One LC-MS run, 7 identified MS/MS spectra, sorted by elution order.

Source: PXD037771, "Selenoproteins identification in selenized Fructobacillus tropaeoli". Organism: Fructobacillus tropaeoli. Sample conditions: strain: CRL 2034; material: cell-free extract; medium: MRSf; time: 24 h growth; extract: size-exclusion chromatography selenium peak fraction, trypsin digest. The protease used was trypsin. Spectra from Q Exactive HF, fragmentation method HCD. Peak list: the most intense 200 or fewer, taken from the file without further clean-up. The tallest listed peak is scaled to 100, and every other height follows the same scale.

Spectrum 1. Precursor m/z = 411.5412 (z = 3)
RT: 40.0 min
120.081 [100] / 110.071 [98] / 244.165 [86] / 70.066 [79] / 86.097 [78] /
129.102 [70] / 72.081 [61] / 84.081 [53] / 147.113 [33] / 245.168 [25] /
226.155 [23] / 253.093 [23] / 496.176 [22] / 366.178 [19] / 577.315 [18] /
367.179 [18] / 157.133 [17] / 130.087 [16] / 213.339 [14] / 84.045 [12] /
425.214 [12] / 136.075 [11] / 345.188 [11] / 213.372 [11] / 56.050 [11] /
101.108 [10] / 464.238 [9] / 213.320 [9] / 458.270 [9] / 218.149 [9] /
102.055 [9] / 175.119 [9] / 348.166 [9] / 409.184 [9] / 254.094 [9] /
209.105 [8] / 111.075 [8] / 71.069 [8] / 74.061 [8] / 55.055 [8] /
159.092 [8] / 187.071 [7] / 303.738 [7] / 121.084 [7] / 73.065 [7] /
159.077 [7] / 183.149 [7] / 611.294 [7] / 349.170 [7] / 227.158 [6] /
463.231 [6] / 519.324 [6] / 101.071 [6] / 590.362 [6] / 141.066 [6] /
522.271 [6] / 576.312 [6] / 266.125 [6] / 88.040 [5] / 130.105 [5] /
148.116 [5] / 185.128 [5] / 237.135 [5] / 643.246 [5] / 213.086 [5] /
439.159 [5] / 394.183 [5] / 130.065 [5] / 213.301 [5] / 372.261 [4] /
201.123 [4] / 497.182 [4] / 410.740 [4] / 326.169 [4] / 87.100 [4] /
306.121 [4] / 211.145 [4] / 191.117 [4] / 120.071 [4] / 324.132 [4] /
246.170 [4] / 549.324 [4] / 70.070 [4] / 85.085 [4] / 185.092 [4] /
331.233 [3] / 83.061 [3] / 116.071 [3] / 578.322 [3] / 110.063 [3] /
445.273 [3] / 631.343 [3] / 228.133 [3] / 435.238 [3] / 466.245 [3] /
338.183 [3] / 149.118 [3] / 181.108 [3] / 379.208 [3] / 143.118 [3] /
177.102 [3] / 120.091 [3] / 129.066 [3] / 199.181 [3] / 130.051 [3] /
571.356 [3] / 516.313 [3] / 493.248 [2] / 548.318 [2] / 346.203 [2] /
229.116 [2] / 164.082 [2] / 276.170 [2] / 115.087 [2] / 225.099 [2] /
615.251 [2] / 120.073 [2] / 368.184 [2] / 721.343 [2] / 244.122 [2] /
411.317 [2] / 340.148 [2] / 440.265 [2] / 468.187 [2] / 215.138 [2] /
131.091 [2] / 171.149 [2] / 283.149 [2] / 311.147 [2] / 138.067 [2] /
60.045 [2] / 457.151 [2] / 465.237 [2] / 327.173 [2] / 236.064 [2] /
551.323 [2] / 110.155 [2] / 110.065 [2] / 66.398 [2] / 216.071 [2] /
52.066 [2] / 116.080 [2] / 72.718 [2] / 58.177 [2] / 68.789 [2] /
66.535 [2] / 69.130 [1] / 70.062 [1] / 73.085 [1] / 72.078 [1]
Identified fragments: y(1) +K (147.113), y(1)^2+ (74.061), y(2) +P (244.165), y(3) +K (372.261), y(4) +F (519.324), y(5) +A (590.362), b(2) +HA (209.105), b(3) +D (324.132), b(4) +D (439.159), b(5) +G (496.176), b(6) +F (643.246), y(1)-H2O (129.102), y(1)-NH3 (130.087), y(2)-H2O (226.155), b(3)-H2O (306.121), a(2) (181.108), a(6) (615.251), immonium P (70.066), immonium K-NH3 (84.081), immonium D (88.040), immonium K (101.108), immonium H (110.071), immonium F (120.081), immonium P isotope (71.069), immonium K-NH3 isotope (85.085), immonium H isotope (111.075), immonium F isotope (121.084), y(1)-NH3 isotope (131.091), y(1) isotope (148.116), y(2)-H2O isotope (227.158), y(2) isotope (245.168), y(2) 2nd isotope (246.170), b(5) isotope (497.182)
Matches:
  HADDGFAFKPK | high, 99%

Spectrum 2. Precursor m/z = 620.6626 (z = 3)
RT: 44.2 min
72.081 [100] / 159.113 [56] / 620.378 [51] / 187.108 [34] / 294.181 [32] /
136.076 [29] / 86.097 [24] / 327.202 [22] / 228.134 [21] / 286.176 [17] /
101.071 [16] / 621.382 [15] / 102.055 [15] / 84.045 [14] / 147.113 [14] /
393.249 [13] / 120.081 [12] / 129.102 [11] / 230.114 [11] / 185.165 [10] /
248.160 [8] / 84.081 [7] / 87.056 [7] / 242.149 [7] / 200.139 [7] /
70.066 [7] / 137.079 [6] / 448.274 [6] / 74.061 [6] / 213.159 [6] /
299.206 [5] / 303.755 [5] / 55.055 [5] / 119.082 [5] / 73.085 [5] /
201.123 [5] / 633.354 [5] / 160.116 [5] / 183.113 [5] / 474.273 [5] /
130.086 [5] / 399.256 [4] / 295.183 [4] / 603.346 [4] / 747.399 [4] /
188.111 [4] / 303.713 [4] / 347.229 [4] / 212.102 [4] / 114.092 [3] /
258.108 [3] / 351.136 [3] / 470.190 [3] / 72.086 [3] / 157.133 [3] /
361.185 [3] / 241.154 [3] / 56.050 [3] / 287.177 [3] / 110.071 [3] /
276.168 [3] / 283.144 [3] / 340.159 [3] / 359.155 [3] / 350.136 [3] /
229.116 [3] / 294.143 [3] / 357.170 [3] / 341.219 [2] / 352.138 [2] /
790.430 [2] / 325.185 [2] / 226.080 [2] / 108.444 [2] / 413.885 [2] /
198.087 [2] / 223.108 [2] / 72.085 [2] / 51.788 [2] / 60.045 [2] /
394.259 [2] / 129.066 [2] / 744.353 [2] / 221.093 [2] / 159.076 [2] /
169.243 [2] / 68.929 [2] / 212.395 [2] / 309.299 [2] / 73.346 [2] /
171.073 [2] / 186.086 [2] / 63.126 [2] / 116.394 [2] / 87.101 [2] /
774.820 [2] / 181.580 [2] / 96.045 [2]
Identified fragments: y(1) +K (147.113), y(1)^2+ (74.061), y(2) +T (248.160), y(3) +V (347.229), y(4) +T (448.274), y(6) +GQ (633.354), y(7) +N (747.399), b(2) +SV (187.108), b(3) +V (286.176), b(4) +L (399.256), y(1)-H2O (129.102), y(1)-NH3 (130.086), a(1) (60.045), a(2) (159.113), TV-H2O internal (183.113), VL-CO internal (185.165), GQ internal (186.086), TV internal (201.123), QT-H2O internal (212.102), VL internal (213.159), QT internal (230.114), LQ internal (242.149), QE internal (258.108), VLQ internal (341.219), TQE internal (359.155), immonium V (72.081), immonium E-H2O (84.045), immonium K-NH3 (84.081), immonium L/I (86.097), immonium N (87.056), immonium Q (101.071), immonium E (102.055), immonium V isotope (73.085), immonium L/I isotope (87.101), a(2) isotope (160.116), b(2) isotope (188.111), b(3) isotope (287.177)
Matches:
  SVVLQTQEVENGQTVTK | high, 99%

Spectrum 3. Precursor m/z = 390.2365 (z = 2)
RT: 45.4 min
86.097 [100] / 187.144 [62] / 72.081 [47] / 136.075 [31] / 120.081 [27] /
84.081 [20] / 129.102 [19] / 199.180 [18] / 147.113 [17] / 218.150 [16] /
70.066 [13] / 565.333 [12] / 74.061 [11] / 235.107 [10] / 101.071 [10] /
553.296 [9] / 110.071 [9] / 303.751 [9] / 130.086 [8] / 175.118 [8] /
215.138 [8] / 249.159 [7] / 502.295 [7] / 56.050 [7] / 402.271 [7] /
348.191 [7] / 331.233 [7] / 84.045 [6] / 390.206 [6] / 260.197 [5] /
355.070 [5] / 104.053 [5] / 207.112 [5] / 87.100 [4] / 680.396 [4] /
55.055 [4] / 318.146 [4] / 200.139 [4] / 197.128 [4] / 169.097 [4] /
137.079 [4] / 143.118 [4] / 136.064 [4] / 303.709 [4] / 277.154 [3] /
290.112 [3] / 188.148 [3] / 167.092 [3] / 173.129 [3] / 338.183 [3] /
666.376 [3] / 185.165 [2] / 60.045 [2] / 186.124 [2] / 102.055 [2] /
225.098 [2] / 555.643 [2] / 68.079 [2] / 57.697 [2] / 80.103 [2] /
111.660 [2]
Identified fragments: y(1) +K (147.113), y(2) +A (218.150), y(3) +L (331.233), y(4) +A (402.271), y(5) +Y (565.333), b(2) +TL (215.138), y(1)-H2O (129.102), y(1)-NH3 (130.086), y(2)-H2O (200.139), b(2)-H2O (197.128), a(1) (74.061), a(2) (187.144), YA-CO internal (207.112), YA internal (235.107), LY-CO internal (249.159), LY internal (277.154), LYA internal (348.191), immonium K-NH3 (84.081), immonium L/I (86.097), immonium Y (136.075), immonium L/I isotope (87.100), immonium Y isotope (137.079), a(2) isotope (188.148)
Matches:
  TLYALAK | high, 99%

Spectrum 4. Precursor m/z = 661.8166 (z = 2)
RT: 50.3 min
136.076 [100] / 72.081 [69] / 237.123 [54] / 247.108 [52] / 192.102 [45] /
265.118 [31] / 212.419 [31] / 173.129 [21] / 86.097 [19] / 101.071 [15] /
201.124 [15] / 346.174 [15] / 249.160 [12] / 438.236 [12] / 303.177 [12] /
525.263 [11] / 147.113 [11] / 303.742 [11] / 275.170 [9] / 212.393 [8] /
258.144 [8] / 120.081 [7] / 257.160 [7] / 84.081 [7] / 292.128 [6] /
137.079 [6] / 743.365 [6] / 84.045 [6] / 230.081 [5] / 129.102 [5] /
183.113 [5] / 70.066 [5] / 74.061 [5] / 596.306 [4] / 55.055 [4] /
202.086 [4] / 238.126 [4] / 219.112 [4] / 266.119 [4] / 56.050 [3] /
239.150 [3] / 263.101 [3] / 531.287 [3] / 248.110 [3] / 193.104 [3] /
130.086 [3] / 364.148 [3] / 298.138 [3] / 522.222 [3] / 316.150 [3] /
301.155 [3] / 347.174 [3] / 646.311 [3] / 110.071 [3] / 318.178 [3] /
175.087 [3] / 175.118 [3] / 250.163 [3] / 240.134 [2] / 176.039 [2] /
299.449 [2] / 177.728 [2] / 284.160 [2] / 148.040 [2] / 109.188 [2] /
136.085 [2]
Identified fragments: y(1) +K (147.113), y(2) +Q (275.170), y(3) +Y (438.236), y(4) +S (525.263), y(5) +A (596.306), y(6) +F (743.365), b(2) +YT (265.118), y(1)-H2O (129.102), y(1)-NH3 (130.086), y(2)-H2O (257.160), y(2)-NH3 (258.144), b(2)-H2O (247.108), b(3)-H2O (346.174), a(2) (237.123), TV-CO internal (173.129), TV-H2O internal (183.113), TV internal (201.124), FA internal (219.112), DF internal (263.101), YQ internal (292.128), VTD-H2O internal (298.138), VTD internal (316.150), TDF internal (364.148), immonium V (72.081), immonium T (74.061), immonium Q-NH3 (84.045), immonium K-NH3 (84.081), immonium Q (101.071), immonium F (120.081), immonium Y (136.076), immonium Y isotope (137.079), a(2) isotope (238.126), b(2)-H2O isotope (248.110), b(2) isotope (266.119), b(3)-H2O isotope (347.174)
Matches:
  YTVTDFASYQK | high, 99%

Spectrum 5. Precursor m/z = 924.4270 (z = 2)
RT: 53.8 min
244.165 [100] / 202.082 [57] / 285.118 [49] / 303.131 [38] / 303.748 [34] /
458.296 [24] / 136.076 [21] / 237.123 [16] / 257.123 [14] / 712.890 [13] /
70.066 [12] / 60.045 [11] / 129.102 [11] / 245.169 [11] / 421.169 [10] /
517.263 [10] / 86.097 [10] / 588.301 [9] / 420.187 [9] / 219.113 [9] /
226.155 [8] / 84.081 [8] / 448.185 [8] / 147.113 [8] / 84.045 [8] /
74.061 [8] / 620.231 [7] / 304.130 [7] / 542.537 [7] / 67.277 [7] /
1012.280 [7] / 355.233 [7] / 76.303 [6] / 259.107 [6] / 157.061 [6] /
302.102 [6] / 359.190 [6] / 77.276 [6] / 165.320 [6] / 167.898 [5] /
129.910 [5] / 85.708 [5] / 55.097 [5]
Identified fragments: y(1) +K (147.113), y(2) +P (244.165), y(3) +D (359.190), y(5) +SA (517.263), y(6) +A (588.301), b(2) +SN (202.082), b(3) +T (303.131), y(1)-H2O (129.102), y(2)-H2O (226.155), b(3)-H2O (285.118), b(4)-H2O (448.185), b(6)-NH3 (620.231), a(1) (60.045), immonium P (70.066), immonium T (74.061), immonium E-H2O (84.045), immonium K-NH3 (84.081), immonium L/I (86.097), immonium Y (136.076), y(2) isotope (245.169)
Matches:
  SNTYGNAELFYASADPK | fairly high, 90%

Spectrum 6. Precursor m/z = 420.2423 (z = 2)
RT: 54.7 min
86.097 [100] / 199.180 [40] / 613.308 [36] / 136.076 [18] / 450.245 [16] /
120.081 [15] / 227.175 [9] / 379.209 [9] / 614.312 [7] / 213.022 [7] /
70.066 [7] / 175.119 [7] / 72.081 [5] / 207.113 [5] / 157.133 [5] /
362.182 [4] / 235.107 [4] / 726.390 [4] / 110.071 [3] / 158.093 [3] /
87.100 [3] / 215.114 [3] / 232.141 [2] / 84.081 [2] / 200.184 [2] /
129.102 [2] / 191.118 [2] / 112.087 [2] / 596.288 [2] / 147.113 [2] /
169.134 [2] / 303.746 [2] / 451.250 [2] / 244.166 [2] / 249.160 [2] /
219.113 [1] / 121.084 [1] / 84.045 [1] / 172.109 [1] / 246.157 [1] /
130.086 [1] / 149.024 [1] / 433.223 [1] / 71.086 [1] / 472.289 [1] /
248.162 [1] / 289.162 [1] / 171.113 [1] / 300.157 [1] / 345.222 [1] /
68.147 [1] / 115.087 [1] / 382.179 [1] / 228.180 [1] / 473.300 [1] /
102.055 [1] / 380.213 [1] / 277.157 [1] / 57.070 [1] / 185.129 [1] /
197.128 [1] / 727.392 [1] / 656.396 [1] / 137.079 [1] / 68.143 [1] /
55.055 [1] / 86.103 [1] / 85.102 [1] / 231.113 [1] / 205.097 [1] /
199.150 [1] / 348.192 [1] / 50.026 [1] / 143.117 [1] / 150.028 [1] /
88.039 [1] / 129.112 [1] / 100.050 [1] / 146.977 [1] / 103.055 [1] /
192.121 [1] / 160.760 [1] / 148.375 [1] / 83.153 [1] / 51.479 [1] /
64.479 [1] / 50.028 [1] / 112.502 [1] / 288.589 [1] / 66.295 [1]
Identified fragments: y(1) +R (175.119), y(2) +G (232.141), y(3) +F (379.209), y(4) +A (450.245), y(5) +Y (613.308), y(6) +L (726.390), b(2) +LL (227.175), y(1)-NH3 (158.093), y(2)-NH3 (215.114), y(3)-NH3 (362.182), y(4)-NH3 (433.223), y(5)-NH3 (596.288), a(2) (199.180), AF-CO internal (191.118), FG internal (205.097), YA-CO internal (207.113), AF internal (219.113), YA internal (235.107), LY-CO internal (249.160), LY internal (277.157), LYA internal (348.192), immonium L/I (86.097), immonium R-NH3 (112.087), immonium F (120.081), immonium R (129.112), immonium Y (136.076), immonium L/I isotope (87.100), immonium F isotope (121.084), immonium Y isotope (137.079), AF-CO internal isotope (192.121), a(2) isotope (200.184), b(2) isotope (228.180), y(3) isotope (380.213), y(4) isotope (451.250), y(5) isotope (614.312), y(6) isotope (727.392)
Matches:
  LLYAFGR | high, 99%

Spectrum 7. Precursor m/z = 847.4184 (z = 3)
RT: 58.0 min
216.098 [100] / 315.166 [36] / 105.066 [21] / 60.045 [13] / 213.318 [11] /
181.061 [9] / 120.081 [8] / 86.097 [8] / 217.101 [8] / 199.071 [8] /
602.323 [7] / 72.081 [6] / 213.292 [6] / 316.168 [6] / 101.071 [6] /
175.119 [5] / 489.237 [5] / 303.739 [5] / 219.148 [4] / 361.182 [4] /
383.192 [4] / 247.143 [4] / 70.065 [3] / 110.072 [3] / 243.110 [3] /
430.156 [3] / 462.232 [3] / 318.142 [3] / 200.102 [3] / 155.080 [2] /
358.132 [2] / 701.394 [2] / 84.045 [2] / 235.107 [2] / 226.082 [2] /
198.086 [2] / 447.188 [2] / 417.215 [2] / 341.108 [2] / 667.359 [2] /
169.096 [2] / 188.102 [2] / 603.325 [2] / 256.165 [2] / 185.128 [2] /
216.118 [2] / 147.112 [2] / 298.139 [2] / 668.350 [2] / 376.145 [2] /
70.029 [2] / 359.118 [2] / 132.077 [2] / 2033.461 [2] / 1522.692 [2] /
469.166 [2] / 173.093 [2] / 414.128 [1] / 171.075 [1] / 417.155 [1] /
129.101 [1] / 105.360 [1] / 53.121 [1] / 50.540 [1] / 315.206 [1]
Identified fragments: y(1) +R (175.119), y(3) +GE (361.182), y(4) +Q (489.237), y(5) +L (602.323), y(6) +V (701.394), y(12)^2+ (667.359), b(2) +SQ (216.098), b(3) +V (315.166), b(4) +F (462.232), b(2)-H2O (198.086), b(2)-NH3 (199.071), b(3)-NH3 (298.139), a(1) (60.045), a(2) (188.102), TA-H2O internal (155.080), PA internal (169.096), TA internal (173.093), VF-CO internal (219.148), FS internal (235.107), VF internal (247.143), EDN-H2O internal (341.108), DNQ internal (358.132), EDN internal (359.118), PAVD internal (383.192), AEDN internal (430.156), immonium P (70.065), immonium V (72.081), immonium E-H2O (84.045), immonium L/I (86.097), immonium Q (101.071), immonium H (110.072), immonium F (120.081), b(2) isotope (217.101), b(3) isotope (316.168), y(5) isotope (603.325)
Matches:
  SQVFSTAEDNQPAVDIHVLQGER | fairly high, 90%